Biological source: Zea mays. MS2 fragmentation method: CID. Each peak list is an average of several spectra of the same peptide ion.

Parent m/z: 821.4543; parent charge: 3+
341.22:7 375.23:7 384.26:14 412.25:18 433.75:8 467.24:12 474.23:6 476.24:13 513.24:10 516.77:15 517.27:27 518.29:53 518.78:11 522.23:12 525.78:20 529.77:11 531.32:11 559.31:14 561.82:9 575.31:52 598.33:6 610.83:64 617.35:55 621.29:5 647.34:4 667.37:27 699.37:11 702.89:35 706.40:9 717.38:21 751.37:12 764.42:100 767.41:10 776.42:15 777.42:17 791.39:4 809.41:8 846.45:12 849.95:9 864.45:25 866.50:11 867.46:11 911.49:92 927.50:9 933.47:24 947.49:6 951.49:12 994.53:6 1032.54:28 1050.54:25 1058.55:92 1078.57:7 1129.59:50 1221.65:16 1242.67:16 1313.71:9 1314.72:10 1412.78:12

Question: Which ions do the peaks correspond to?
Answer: 764.42 [y6], 911.49 [y7], 1058.55 [y8], 617.35 [y5], 518.29 [y4], 1129.59 [y9], 1032.54 [b11-H2O], 864.45 [b9], 1050.54 [b11], 933.47 [b10-H2O], 717.38 [b8], 412.25 [b5], 1242.67 [y10], 384.26 [a5], 559.31 [b6], 951.49 [b10], 846.45 [b9-H2O], 1412.78 [y12], 699.37 [b8-H2O], 531.32 [a6], 529.77 [y8^2], 1314.72 [y11 13C], 513.24 [int AFFF], 1313.71 [y11]

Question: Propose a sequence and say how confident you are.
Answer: IAAGVFSAFSVVALAFFFVIETR (confidence 99%)

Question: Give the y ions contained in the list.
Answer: y4, y5, y6, y7, y8, y9, y10, y11 and y12.

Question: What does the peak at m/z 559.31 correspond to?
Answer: m/z 559.31 is identified as b6, representing the first 6 residues (IAAGVF), charge 1+.